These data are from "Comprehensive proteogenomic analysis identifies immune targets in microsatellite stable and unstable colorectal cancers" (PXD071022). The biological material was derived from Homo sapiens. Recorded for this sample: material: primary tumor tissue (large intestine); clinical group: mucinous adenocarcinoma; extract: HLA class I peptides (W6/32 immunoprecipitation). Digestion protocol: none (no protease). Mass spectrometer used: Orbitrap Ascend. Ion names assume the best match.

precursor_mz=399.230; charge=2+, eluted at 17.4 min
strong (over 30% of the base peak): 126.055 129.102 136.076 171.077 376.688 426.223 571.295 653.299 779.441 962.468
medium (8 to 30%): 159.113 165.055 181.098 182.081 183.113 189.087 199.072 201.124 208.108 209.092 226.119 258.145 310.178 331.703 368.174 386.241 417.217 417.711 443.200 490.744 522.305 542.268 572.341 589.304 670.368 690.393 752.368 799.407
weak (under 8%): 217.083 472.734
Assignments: b2-H2O = 208.11 | b2-NH3 = 209.09 | b2 = 226.12 | y3 = 258.15 | b6-H2O++ = 310.18 | y4 = 386.24 | b5-H2O = 522.31 | y6 = 572.34 | b7-H2O = 690.39
Suggested sequence: QPSVKPAA (moderate, 70%) or anything else (very low, 30%)